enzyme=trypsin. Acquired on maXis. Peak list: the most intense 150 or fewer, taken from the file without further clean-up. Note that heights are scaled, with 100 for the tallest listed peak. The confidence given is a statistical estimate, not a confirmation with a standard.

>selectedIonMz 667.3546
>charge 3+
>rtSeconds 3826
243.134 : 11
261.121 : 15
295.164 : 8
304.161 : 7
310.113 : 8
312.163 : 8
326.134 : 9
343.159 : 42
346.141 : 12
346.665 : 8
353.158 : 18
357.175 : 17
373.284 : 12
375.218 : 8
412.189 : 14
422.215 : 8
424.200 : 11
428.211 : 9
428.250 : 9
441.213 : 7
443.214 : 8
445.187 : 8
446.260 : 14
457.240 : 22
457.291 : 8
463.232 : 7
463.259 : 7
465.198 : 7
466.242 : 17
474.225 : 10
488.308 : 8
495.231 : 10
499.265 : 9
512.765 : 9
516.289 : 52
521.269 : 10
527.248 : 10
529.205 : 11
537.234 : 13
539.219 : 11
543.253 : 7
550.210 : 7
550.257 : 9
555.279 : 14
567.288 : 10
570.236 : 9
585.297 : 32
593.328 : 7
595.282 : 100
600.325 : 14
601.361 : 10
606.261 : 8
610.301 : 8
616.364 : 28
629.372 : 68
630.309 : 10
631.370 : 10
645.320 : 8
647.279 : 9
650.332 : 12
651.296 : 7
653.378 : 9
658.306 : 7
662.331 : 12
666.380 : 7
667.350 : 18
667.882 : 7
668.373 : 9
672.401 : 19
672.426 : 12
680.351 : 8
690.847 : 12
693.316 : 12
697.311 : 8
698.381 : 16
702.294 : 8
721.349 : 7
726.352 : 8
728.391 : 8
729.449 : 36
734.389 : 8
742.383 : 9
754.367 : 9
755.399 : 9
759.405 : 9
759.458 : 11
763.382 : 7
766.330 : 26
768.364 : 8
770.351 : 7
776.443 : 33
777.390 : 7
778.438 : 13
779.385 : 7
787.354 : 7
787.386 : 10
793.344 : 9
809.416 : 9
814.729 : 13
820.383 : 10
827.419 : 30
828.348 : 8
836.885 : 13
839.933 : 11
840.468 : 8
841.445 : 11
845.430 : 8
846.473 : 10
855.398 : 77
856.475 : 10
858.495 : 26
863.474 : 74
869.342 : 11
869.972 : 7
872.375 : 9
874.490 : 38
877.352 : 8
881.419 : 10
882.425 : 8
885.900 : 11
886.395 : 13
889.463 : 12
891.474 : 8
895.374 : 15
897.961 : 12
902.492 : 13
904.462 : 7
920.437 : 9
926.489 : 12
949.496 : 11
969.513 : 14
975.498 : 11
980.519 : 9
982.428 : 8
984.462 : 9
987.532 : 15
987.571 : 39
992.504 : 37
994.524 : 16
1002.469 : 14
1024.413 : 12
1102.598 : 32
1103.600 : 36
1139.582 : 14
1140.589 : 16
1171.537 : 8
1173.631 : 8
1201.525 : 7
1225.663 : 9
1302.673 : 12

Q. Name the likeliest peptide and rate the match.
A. LSQQQIEVSEEIQDLLK
Conf.: 99%

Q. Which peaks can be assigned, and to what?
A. 373.284 = y3+; 457.240 = b4+; 488.308 = y4+; 567.288 = b5-H2O+; 585.297 = b5+; 616.364 = y5+; 667.350 = parent+++; 698.381 = b6+; 729.449 = y6+; 809.416 = b7-H2O+; 827.419 = b7+; 858.495 = y7+; 891.474 = y15-H2O++; 926.489 = b8+; 969.513 = y8-H2O+; 987.532 = y8+; 1173.631 = y10+; 1302.673 = y11+

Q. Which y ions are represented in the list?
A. y3, y4, y5, y6, y7, y8, y10 and y11.

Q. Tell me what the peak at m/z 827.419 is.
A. You are looking at b7+ at m/z 827.419, which corresponds to the first 7 residues (LSQQQIE), charge 1+.

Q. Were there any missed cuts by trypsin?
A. None were missed.

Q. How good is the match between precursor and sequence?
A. m/z calculated: 667.3564. Resulting error: -2.7 ppm.